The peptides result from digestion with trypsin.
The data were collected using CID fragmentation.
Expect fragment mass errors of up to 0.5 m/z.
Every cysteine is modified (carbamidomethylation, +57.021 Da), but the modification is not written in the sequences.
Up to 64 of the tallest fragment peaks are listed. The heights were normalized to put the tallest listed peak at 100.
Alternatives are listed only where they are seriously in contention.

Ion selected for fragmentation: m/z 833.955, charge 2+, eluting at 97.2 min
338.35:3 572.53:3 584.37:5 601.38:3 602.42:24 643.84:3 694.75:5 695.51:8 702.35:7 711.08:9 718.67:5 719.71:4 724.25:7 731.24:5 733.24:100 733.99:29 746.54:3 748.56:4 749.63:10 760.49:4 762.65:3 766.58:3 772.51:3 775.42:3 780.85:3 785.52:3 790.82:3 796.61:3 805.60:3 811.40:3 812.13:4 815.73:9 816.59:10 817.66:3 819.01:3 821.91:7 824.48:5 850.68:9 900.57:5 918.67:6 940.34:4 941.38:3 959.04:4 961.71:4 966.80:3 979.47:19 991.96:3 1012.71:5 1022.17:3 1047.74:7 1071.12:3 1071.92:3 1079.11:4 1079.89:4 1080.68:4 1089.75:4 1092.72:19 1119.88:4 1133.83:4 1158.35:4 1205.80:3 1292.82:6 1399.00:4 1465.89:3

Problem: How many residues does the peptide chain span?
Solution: 14 amino acid residues.

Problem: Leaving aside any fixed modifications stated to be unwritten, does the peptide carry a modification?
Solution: Yes, it has a heavy SILAC label on K14.

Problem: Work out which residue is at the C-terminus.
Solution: K = lysine.

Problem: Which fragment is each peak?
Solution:
602.42 y5
749.63 y6
850.68 y7
979.47 y8
1092.72 y9
1205.80 y10
1292.82 y11
711.08 y12 2+
918.67 b8
1399.00 b12
584.37 y5-H2O
961.71 y8-H2O
900.57 b8-H2O
1047.74 b9-H2O

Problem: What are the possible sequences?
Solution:
- FVQSLLETFPVHNK(+8.01) [0.99]